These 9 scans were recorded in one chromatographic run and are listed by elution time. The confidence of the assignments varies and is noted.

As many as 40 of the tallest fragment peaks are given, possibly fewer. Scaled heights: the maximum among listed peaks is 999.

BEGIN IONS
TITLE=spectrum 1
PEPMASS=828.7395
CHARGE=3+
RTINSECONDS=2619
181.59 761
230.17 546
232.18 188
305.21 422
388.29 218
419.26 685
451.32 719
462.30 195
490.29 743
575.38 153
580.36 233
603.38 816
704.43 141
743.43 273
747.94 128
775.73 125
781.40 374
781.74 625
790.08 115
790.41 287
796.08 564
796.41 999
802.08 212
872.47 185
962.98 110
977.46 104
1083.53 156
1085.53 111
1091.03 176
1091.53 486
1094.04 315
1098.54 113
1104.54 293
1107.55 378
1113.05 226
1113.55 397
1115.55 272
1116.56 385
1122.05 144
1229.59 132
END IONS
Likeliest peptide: [TMTpro]-NAITS[Phospho]NNRNNEEYEK[TMTpro]
ID confidence: 98%
Not ruled out: none in contention
Error: +1.1 ppm | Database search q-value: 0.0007
Peaks accounted for:
305.21,cleaved tag
419.26,b1
451.32,y1
462.30,a2
490.29,b2
575.38,a3
580.36,y2
603.38,b3
704.43,b4
743.43,y3
796.08,parent-H3PO4+++
796.41,parent-H3PO4+++ iso1
872.47,y4
1098.54,y6-NH3
1115.55,y6
1229.59,y7

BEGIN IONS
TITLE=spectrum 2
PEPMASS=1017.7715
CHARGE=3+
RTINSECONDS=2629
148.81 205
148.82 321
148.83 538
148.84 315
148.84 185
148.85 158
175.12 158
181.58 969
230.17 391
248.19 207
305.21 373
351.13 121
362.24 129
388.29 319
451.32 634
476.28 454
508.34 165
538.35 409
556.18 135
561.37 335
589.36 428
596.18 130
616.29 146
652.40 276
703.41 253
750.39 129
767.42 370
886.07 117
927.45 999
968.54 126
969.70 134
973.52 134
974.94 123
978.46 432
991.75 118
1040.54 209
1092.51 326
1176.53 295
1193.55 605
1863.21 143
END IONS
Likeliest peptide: [TMTpro]-GNINC[Carbamidomethyl]DNM[Oxidation]TC[Carbamidomethyl]ES[Phospho]NTIC[Carbamidomethyl]DNSK[TMTpro]
ID confidence: 40%
Not ruled out: [TMTpro]-GNINC[Carbamidomethyl]DNM[Oxidation]T[Phospho]C[Carbamidomethyl]ESNTIC[Carbamidomethyl]DNSK[TMTpro] (confidence 30%); [TMTpro]-GNINC[Carbamidomethyl]DNM[Oxidation]TC[Carbamidomethyl]ESNT[Phospho]IC[Carbamidomethyl]DNSK[TMTpro] (confidence 20%)
Peaks accounted for (best match):
305.21,cleaved tag
362.24,b1
451.32,y1
476.28,b2
538.35,y2
561.37,a3
589.36,b3
652.40,y3
703.41,b4
750.39,y4-NH3
767.42,y4
927.45,y5
978.46,b6
1040.54,y6
1092.51,b7

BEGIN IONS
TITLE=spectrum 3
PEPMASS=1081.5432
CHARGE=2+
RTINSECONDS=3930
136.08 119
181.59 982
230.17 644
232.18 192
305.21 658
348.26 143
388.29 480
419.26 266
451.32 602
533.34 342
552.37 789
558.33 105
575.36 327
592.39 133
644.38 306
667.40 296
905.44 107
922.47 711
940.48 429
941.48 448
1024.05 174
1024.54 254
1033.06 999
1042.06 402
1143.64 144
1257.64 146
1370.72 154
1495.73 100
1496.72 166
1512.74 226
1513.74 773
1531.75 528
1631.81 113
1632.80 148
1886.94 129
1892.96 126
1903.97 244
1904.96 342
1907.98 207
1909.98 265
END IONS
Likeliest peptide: [TMTpro]-NRSYDS[Phospho]QFIDTK[TMTpro]
ID confidence: 85%
Not ruled out: [TMTpro]-NRS[Phospho]YDSQFIDTK[TMTpro] (confidence 10%)
Error: +0.8 ppm | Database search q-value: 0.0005
Peaks accounted for (best match):
136.08,Y immonium
305.21,cleaved tag
419.26,b1
451.32,y1
552.37,y2
558.33,b2-NH3
575.36,b2
644.38,b3-H2O
667.40,y3
922.47,b5-H2O
940.48,b5
941.48,b5 iso1
1512.74,b10-H3PO4

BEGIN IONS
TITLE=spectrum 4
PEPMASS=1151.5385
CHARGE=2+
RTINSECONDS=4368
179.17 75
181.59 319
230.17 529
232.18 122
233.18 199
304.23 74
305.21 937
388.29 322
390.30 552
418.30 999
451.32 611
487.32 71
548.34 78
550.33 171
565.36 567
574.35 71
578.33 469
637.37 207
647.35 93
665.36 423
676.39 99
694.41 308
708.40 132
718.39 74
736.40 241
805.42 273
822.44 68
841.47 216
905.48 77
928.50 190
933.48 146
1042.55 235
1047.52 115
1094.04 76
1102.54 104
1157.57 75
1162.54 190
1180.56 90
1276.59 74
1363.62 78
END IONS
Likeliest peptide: [TMTpro]-LC[Carbamidomethyl]SAS[Phospho]QNDNSFENK[TMTpro]
ID confidence: 99%
Not ruled out: none in contention
Error: +1.3 ppm
Peaks accounted for:
305.21,cleaved tag
390.30,a1
418.30,b1
451.32,y1
548.34,y2-NH3
550.33,a2
565.36,y2
578.33,b2
637.37,a3
647.35,b3-H2O
665.36,b3
676.39,y3-H2O
694.41,y3
708.40,a4
718.39,b4-H2O
736.40,b4
805.42,b5-H3PO4
841.47,y4
928.50,y5
933.48,b6-H3PO4
1042.55,y6
1047.52,b7-H3PO4
1102.54,parent-H3PO4++
1157.57,y7
1162.54,b8-H3PO4
1276.59,b9-H3PO4
1363.62,b10-H3PO4

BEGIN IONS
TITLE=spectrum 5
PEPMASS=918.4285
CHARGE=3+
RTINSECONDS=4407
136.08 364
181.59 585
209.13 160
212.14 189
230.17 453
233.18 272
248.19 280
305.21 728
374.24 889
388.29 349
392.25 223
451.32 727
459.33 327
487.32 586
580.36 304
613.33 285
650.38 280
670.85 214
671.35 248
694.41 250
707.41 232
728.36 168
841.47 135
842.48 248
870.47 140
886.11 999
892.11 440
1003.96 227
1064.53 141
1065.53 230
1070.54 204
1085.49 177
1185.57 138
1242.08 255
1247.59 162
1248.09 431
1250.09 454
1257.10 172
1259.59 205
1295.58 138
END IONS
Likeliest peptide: [TMTpro]-S[Phospho]IYGYTNDDDNNRFNEK[TMTpro]
ID confidence: 99%
Not ruled out: none in contention
Error: +0.4 ppm
Peaks accounted for:
136.08,Y immonium
305.21,cleaved tag
451.32,y1
487.32,b2-H3PO4
580.36,y2
613.33,y7++
650.38,b3-H3PO4
670.85,y8++
671.35,y8++ iso1
694.41,y3
707.41,b4-H3PO4
728.36,y9++
841.47,y4
870.47,b5-H3PO4

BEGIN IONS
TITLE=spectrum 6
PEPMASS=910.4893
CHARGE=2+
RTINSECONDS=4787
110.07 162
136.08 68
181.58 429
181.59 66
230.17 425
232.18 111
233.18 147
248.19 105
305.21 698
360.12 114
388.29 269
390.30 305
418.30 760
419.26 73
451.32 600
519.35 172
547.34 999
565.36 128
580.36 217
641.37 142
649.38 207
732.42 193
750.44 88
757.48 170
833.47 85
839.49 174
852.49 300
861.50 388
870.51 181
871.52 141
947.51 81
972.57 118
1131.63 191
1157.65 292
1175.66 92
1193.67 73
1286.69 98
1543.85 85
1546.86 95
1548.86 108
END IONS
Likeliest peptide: [TMTpro]-LEPLNTTS[Phospho]EK[TMTpro]
ID confidence: 90%
Not ruled out: [TMTpro]-LEPLNTT[Phospho]SEK[TMTpro] (confidence 5%)
Error: +0.8 ppm | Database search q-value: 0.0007
Peaks accounted for (best match):
305.21,cleaved tag
390.30,a1
418.30,b1
451.32,y1
519.35,a2
547.34,b2
580.36,y2
649.38,y3-H3PO4
750.44,y4-H3PO4
757.48,b4
861.50,parent-H3PO4++
871.52,b5
972.57,b6
1175.66,y8-H3PO4

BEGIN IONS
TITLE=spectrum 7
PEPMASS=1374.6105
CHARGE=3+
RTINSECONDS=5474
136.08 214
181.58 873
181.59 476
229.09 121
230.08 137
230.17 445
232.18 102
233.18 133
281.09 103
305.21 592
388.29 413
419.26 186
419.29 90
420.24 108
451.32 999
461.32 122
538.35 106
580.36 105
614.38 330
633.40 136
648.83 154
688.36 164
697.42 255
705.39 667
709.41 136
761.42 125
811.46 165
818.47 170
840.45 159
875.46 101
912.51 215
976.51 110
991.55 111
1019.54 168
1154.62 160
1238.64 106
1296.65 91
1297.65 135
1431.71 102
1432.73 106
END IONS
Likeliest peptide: [TMTpro]-REDISNYNYNNNNNS[Phospho]NIS[Phospho]VDNNITNM[Oxidation]YK[TMTpro]
ID confidence: 50%
Not ruled out: [TMTpro]-REDISNYNY[Phospho]NNNNNS[Phospho]NISVDNNITNM[Oxidation]YK[TMTpro] (confidence 20%); [TMTpro]-REDISNYNY[Phospho]NNNNNSNIS[Phospho]VDNNITNM[Oxidation]YK[TMTpro] (confidence 15%); anything else (confidence 15%)
Peaks accounted for (best match):
136.08,Y immonium
305.21,cleaved tag
451.32,y1
461.32,b1
614.38,y2
648.83,b8++
688.36,b3-NH3
697.42,y3-CH4SO
705.39,b3
761.42,y3
811.46,y4-CH4SO
818.47,b4
875.46,y4
912.51,y5-CH4SO
976.51,y5
991.55,a6
1019.54,b6
1296.65,b8
1297.65,b8 iso1

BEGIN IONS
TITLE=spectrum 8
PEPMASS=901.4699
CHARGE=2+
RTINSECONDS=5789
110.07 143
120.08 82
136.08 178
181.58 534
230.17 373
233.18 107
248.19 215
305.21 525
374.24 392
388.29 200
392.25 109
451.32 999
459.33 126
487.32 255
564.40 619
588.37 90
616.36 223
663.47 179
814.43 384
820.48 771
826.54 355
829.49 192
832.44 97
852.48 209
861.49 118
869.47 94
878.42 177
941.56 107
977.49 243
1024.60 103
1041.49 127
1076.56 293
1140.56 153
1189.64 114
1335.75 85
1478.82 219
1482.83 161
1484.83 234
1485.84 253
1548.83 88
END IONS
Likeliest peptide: [TMTpro]-S[Phospho]LEM[Oxidation]DYVLK[TMTpro]
ID confidence: 99%
Not ruled out: none in contention
Error: +1.3 ppm
Peaks accounted for:
136.08,Y immonium
305.21,cleaved tag
451.32,y1
487.32,b2-H3PO4
564.40,y2
616.36,b3-H3PO4
663.47,y3
826.54,y4
852.48,parent-H3PO4++
869.47,parent-CH4SO++
878.42,b5-H3PO4
941.56,y5
1024.60,y6-CH4SO
1041.49,b6-H3PO4
1140.56,b7-H3PO4

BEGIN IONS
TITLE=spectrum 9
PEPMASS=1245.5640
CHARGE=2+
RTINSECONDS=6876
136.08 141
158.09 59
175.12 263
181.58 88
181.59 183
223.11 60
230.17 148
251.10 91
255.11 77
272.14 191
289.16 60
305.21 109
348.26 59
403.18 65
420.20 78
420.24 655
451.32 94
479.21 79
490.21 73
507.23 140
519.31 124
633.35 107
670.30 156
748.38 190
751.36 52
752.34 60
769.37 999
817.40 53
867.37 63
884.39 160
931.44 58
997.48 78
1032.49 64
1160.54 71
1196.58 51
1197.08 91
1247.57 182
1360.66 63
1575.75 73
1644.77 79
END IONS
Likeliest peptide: [TMTpro]-DVNDS[Phospho]NTISYIDVYSMNR
ID confidence: 98%
Not ruled out: none in contention
Error: +1.1 ppm
Peaks accounted for:
136.08,Y immonium
158.09,y1-NH3
175.12,y1
223.11,SY-CO internal
251.10,SY internal
272.14,y2-NH3
289.16,y2
305.21,cleaved tag
403.18,y3-NH3
420.20,y3
420.24,b1
479.21,SYID internal
490.21,y4-NH3
507.23,y4
519.31,b2
633.35,b3
670.30,y5
748.38,b4
751.36,y6-H2O
752.34,y6-NH3
769.37,y6
817.40,b5-H3PO4
867.37,y7-NH3
884.39,y7
931.44,b6-H3PO4
997.48,y8
1032.49,b7-H3PO4
1160.54,y9
1196.58,parent-H3PO4++
1197.08,parent-H3PO4++ iso1
1247.57,y10
1360.66,y11
1575.75,y13
1644.77,y14-H3PO4

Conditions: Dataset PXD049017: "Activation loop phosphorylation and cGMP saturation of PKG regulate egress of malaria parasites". Source organism: Plasmodium falciparum 3D7. Enzyme used for proteolysis: trypsin. The spectra come from Orbitrap Eclipse, and fragmentation was by HCD.